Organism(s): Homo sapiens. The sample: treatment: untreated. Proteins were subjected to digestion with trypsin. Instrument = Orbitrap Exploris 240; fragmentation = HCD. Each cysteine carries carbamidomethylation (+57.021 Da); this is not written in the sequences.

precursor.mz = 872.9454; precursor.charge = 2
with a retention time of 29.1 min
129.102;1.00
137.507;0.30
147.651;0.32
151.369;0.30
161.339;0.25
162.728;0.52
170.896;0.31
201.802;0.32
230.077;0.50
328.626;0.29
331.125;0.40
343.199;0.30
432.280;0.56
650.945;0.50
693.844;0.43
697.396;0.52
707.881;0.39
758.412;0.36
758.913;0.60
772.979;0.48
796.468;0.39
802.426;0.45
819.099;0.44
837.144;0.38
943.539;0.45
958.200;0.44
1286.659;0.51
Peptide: NDTKEDVFVHQTAIK
How sure: confident
Could also be: none found
Modifications: none; Cleavages seen: 7 of 14; Observed mass: 1743.876 Da; Residues whose order the peaks leave open: N1-D2, E5-V7, H10-Q11, T12-K15
Interpreted peaks: 432.280 [y4]; 697.396 [y6]; 796.468 [y7]; 943.539 [y8]; 1286.659 [y11]; 707.881 [y12^2]; 758.412 [y13^2]; 230.077 [b2]; 331.125 [b3]; 129.102 [y1-18]; 758.913 [y13^2 13C]